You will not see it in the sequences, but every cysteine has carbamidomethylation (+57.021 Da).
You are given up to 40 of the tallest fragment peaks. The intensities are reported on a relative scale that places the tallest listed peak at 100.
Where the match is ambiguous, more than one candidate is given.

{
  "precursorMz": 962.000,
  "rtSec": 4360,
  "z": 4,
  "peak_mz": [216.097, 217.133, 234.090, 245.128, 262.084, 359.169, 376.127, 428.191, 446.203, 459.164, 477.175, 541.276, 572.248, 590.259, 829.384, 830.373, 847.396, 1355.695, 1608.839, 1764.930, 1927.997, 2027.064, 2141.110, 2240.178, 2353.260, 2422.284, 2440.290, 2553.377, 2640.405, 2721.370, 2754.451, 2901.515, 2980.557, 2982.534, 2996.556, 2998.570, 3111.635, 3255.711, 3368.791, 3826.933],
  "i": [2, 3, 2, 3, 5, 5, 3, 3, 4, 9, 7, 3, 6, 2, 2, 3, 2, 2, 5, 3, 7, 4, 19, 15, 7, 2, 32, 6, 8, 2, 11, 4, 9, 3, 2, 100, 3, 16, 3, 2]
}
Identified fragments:
216.10	internal-TN
217.13	internal-PF-CO
234.09	a2
245.13	internal-PF
262.08	b2
359.17	internal-PFN
376.13	b3
446.20	internal-PFNS
459.16	b4-H2O
477.18	b4
572.25	b5-H2O
590.26	b5
829.38	b8-H2O
830.37	b8-NH3
847.40	b8
1355.70	y12
1608.84	y15
1764.93	y16
1928.00	y17
2027.06	y18
2141.11	y19
2240.18	y20
2353.26	y21
2422.28	y22-H2O
2440.29	y22
2553.38	y23
2640.41	y24
2754.45	y25
2901.52	y26
2980.56	y27-H2O
2998.57	y27
3111.64	y28
3255.71	y30
3368.79	y31
Peptide call: CTNTISGIPFNSISLVNVYRPGVHCADVEVIATLK (99%)
Elemental formula: C169H274N46O52S2 | Calculated monoisotopic mass: 3843.9652 Da | Bonds covered: 19 of 34 | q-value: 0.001 | Protein match: Chemokine subfamily B Cys-X-Cys (Ppbp, Q9EQI5) | Location: 54-88 | Observed mass: 3843.971 Da | Order not fixed by the main ion series: C1-T2, S6-G7, P21-V23, H24-K35

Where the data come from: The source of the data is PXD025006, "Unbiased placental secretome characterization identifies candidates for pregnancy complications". The sample derives from Mus musculus. Cleaved with trypsin. Acquired on Q Exactive.